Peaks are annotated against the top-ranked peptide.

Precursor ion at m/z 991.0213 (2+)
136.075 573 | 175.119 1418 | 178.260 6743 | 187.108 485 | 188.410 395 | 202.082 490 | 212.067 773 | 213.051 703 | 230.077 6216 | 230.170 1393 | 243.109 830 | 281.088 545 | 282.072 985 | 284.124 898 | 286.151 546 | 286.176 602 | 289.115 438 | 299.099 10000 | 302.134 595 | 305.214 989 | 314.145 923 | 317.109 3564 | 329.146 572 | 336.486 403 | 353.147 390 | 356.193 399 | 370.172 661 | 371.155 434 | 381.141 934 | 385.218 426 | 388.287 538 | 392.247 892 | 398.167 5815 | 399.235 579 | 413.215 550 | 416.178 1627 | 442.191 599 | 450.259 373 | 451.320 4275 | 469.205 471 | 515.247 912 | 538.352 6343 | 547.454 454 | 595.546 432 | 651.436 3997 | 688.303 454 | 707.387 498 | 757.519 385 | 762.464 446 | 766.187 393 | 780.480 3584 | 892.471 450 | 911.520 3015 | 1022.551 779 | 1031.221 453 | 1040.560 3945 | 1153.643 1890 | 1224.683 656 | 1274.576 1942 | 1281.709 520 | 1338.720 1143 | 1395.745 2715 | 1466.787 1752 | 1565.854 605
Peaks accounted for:
ion	m/z
b3-H2O	299.10
y2	538.35
b2	230.08
b4-H2O	398.17
y1	451.32
y3	651.44
y6	1040.56
y4	780.48
b3	317.11
y5	911.52
y11	1395.75
y7	1153.64
y12	1466.79
b4	416.18
y10	1338.72
intact tag	305.21
b5	515.25
int. DSV-H2O	284.12
int. AGGG	243.11
y6-H2O	1022.55
b2-H2O	212.07
b2-NH3	213.05
y8	1224.68
y13	1565.85
int. SVV	286.18
int. DSV	302.13
y9	1281.71
a2	202.08
int. SV	187.11
y4-H2O	762.46
a3	289.12
Proposed sequence: NDSVVAGGGAIEMELSK(tmtpro) (99%)
Monoisotopic mass: 1980.0158 Da | Mass error: +6.2 ppm | Share of listed intensity explained: 72% | Backbone bonds with an ion: 15 of 16 | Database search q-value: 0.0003 | Protein match: T-complex protein 1 subunit eta (Cct7, P80313) | Residues: 402-418 | Protein's organism: Mus musculus

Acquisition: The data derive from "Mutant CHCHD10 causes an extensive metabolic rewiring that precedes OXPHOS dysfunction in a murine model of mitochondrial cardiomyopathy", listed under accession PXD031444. Derived from Mus musculus. For digestion, trypsin was used. MS2 spectra: HCD, acquired on Orbitrap Fusion Lumos.